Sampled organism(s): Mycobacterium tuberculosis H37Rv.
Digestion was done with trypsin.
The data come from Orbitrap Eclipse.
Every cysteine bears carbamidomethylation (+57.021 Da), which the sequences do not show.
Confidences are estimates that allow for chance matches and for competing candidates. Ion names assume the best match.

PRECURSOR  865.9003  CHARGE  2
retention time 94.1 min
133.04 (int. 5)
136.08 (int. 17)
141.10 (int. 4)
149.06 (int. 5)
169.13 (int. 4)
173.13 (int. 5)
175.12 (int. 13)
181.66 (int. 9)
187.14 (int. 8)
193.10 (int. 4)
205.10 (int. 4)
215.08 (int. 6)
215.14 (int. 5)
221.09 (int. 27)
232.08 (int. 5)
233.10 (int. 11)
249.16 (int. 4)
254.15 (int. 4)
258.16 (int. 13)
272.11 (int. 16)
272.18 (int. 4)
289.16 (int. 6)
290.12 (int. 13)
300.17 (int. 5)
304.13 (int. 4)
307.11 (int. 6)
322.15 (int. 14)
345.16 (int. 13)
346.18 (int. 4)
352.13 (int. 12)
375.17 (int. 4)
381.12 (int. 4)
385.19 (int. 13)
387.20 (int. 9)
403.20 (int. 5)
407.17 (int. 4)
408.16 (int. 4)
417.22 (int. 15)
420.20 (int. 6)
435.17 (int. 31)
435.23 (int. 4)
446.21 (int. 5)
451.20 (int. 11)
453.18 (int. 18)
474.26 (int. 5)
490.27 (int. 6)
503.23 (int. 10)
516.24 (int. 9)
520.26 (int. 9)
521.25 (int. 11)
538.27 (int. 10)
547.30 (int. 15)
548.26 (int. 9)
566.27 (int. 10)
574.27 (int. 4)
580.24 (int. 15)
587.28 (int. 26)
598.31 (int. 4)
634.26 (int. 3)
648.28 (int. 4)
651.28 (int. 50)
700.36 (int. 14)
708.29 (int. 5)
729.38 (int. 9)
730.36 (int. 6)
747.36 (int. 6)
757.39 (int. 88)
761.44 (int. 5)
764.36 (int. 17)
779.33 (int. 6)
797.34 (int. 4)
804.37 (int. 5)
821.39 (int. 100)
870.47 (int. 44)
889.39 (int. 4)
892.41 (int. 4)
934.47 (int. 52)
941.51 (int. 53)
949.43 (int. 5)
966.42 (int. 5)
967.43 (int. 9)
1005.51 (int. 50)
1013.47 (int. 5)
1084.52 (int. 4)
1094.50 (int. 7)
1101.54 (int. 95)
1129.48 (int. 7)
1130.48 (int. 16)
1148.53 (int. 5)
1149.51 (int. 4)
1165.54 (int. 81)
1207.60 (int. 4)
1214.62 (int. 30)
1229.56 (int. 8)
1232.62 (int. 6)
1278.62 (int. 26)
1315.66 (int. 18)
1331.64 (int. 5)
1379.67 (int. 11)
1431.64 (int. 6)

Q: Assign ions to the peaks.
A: 133.04 (immonium C(cam)), 136.08 (immonium Y), 175.12 (y1), 187.14 (TL-CO internal), 193.10 (a2), 205.10 (MT-CO internal), 215.08 (MT-H2O internal), 215.14 (TL internal), 221.09 (b2), 232.08 (CA internal), 233.10 (MT internal), 258.16 (y2-CH4SO), 272.11 (GMT-H2O internal), 290.12 (GMT internal), 322.15 (y2), 345.16 (LCA internal), 346.18 (MTL internal), 352.13 (b3), 375.17 (TLC internal), 387.20 (y3-CH4SO), 403.20 (GMTL internal), 435.17 (b4-H2O), 451.20 (y3), 453.18 (b4), 516.24 (y4-CH4SO), 538.27 (a5), 548.26 (b5-H2O), 566.27 (b5), 574.27 (y10-H2O 2+), 580.24 (y4), 587.28 (y5-CH4SO), 634.26 (y5-NH3), 651.28 (y5), 700.36 (y6-CH4SO), 708.29 (b6-H2O), 757.39 (y7-CH4SO), 764.36 (y6), 779.33 (b7-H2O), 821.39 (y7), 870.47 (y8-CH4SO), 892.41 (b8-H2O), 934.47 (y8), 941.51 (y9-CH4SO), 949.43 (b9-H2O), 1005.51 (y9), 1101.54 (y10-CH4SO), 1165.54 (y10), 1214.62 (y11-CH4SO), 1278.62 (y11), 1315.66 (y12-CH4SO), 1379.67 (y12)

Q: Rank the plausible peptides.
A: YGMTLCALGIAEEM(+15.99)R, probability 0.99